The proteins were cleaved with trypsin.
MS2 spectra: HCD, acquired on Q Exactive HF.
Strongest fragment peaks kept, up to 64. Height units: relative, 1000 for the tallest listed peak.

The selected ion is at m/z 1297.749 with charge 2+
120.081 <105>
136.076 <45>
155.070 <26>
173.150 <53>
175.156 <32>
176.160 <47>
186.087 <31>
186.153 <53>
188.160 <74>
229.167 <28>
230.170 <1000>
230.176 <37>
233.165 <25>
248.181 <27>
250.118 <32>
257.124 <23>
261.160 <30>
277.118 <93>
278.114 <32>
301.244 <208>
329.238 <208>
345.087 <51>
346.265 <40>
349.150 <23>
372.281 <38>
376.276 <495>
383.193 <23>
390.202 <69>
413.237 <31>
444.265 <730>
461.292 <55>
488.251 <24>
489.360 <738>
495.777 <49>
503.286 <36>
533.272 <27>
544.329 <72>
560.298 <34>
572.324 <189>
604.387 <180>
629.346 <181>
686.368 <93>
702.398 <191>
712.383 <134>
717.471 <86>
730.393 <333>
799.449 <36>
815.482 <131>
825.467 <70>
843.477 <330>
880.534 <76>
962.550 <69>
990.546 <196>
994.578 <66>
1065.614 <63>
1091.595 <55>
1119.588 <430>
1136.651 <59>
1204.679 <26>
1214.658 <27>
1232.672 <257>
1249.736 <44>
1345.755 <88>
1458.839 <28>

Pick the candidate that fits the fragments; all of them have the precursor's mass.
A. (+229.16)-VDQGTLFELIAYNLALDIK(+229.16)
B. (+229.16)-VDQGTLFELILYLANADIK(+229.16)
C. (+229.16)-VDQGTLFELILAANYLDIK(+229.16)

Final answer: C, (+229.16)-VDQGTLFELILAANYLDIK(+229.16). b and y ions with a match: 15 for A, 16 for B and 20 for C.

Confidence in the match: 99%
Peaks accounted for:
- 376.276: y1
- 489.360: y2
- 604.387: y3
- 717.471: y4
- 880.534: y5
- 994.578: y6
- 1065.614: y7
- 1136.651: y8
- 1249.736: y9
- 329.238: b1
- 444.265: b2
- 572.324: b3
- 629.346: b4
- 730.393: b5
- 843.477: b6
- 990.546: b7
- 1119.588: b8
- 1232.672: b9
- 1345.755: b10
- 1458.839: b11
- 712.383: b5-H2O
- 825.467: b6-H2O
- 1214.658: b9-H2O
- 301.244: a1
- 544.329: a3
- 702.398: a5
- 815.482: a6
- 962.550: a7
- 1091.595: a8
- 1204.679: a9
- 186.087: internal QG
- 233.165: internal LF-CO
- 250.118: internal NY-CO
- 257.124: internal AAN
- 261.160: internal LF
- 277.118: internal FE
- 278.114: internal NY
- 349.150: internal ANY
- 390.202: internal LFE
- 503.286: internal LFEL
- 120.081: F immonium
- 136.076: Y immonium
- 230.170: cleaved tag